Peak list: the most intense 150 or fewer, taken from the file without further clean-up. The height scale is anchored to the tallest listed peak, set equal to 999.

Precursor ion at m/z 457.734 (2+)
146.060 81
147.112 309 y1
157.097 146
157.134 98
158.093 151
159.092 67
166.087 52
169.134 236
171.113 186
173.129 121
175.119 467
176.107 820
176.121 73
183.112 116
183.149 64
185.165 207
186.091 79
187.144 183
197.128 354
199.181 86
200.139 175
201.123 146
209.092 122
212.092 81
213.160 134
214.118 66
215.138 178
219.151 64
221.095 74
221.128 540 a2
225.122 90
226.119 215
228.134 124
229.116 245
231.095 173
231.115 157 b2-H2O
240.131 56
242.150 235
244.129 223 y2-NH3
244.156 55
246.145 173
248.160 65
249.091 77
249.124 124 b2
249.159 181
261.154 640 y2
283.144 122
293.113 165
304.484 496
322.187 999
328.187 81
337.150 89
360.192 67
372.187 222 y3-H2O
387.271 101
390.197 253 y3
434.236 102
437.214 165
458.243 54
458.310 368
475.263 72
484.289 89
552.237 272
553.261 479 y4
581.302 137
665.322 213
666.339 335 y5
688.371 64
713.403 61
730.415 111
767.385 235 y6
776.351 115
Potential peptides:
- FTLYENK, near certain
PTMs: none
Formula: C43H63N9O13
Calculated monoisotopic mass: 913.4545 Da
From protein: DNA-directed RNA polymerase I subunit RPA49 (POLR1E, Q9GZS1)
Protein positions: 41-47
Species: Homo sapiens
Neutral mass: 913.453 Da

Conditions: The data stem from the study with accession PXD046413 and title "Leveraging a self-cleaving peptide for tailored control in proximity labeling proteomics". The origin of the sample is Homo sapiens. Protein digestion was performed with trypsin. For these measurements the instrument was Q Exactive HF. Peaks come from MaxQuant's processed lists, in which most multiply charged fragments are given as 1+.